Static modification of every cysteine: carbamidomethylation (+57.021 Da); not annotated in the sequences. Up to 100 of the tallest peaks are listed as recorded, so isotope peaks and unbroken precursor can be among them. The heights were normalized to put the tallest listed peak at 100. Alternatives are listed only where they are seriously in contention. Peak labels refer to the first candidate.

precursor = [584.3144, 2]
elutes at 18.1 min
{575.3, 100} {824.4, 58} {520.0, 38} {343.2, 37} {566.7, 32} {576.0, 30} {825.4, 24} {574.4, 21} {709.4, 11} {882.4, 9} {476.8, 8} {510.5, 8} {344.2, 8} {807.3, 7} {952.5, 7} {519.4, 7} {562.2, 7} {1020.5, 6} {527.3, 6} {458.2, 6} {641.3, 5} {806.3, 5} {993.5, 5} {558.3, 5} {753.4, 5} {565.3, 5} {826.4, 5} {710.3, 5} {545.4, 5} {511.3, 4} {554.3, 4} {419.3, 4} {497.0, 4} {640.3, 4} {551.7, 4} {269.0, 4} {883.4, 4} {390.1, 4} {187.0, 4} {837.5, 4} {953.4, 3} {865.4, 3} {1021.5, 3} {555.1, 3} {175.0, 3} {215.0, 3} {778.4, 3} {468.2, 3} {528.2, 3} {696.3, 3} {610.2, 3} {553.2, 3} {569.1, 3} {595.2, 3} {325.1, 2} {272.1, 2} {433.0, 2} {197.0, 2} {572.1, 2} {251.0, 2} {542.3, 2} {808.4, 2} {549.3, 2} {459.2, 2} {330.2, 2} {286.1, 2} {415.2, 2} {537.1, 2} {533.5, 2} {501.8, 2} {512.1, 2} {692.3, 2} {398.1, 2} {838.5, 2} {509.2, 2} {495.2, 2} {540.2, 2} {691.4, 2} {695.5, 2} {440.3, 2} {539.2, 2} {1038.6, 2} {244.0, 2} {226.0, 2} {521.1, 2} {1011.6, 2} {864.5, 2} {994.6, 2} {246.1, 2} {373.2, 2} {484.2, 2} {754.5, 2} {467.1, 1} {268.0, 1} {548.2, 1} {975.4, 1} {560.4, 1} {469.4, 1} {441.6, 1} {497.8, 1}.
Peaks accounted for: 527.3 is y4; 640.3 is y5 +I; 753.4 is y6 +I; 882.4 is y7 +E; 520.0 is y8^2 +R; 415.2 is b3 +ERE; 641.3 is b5 +II; 778.4 is b6 +H; 993.5 is b8 +SQ; 1020.5 is y8-H2O; 575.3 is prec-H2O^2; 754.5 is y6 13C; 883.4 is y7 13C; 994.6 is b8 13C
First choice: EREIIHSQR (confidence 99%)
Theoretical neutral mass: 1166.6156 Da | Explained intensity: 30% | Cleavages seen: 7 of 8 | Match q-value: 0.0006 | Protein: Spore coat protein JC (HNR31_001764, A0A7W0C005) | Protein positions: 163-171 | Measured neutral mass: 1166.614 Da

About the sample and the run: In terms of species, the sample is from Thermaerobacillus caldiproteolyticus. Secreted proteases of a thermophilic deep-sea hydrothermal vent bacterium were surveyed to understand its role in organic nitrogen degradation. The strain was grown in casein medium and the culture supernatant proteome was analysed in a single run. Sample details: strain: 1A02591; material: culture supernatant (secretome); medium: casein medium (0.3% casein, 0.2% yeast extract, artificial seawater, pH 7.5); time: 12 h growth at 55°C; extract: TCA/acetone precipitated proteins, trypsin digest; genome: JAEILW000000000. The proteins were cleaved with trypsin. Acquisition details: instrument LTQ Orbitrap Elite, fragmentation CID. Low-resolution MS/MS; allow 0.5 m/z on fragment masses.